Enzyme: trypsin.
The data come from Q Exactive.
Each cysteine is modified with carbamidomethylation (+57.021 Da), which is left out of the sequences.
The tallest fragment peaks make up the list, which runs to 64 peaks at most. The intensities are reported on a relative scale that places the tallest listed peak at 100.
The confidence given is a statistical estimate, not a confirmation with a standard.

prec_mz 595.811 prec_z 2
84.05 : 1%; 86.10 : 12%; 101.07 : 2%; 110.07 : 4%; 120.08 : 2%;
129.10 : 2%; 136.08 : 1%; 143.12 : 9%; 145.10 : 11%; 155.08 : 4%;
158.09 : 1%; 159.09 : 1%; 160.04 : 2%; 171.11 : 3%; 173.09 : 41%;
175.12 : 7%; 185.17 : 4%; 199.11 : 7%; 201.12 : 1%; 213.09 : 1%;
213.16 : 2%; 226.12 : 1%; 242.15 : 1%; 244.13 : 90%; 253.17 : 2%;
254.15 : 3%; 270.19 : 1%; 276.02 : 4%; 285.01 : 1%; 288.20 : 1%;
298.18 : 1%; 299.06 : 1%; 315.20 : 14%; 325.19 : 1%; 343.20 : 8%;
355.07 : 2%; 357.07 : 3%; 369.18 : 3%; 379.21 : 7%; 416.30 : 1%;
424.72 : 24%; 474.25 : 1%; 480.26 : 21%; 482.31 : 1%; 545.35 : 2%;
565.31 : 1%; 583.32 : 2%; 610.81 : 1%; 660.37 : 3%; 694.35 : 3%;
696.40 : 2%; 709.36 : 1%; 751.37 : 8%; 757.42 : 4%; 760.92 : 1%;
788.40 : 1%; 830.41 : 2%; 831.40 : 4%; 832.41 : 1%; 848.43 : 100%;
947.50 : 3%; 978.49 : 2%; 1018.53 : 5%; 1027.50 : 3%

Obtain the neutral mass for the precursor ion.
1189.607 Da, i.e. (m/z − 1.00728) × 2.

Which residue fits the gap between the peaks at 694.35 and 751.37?
The gap comes to 57.02. The residue that fits is glycine (G), residue mass 57.02.

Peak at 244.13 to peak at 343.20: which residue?
The gap equals 99.07 and corresponds to valine (V), which has a residue mass of 99.07.

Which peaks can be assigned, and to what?
imm. F 120.08; internal-AV-CO 143.12; a2 145.10; b2-H2O 155.08; y1-NH3 158.09; internal-AV 171.11; b2 173.09; y1 175.12; b3-H2O 226.12; internal-AAV 242.15; b3 244.13; internal-VPG 254.15; a4 315.20; b4-H2O 325.19; b4 343.20; internal-PGVD 369.18; y8 2+ 424.72; y9 2+ 474.25; y4 480.26; y6 694.35; y7 751.37; y8-H2O 830.41; y8-NH3 831.40; y8 848.43; y9 947.50; y10 1018.53

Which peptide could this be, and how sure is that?
TAAVPGVDGFTR [high, 99%]

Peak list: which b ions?
b2, b3 and b4.

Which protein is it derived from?
Dehydrogenase (FRAAL3793, Q0RJ76), residues 212 to 223.

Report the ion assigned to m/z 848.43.
At m/z 848.43: y8, corresponding to the last 8 residues (PGVDGFTR), charge 1+.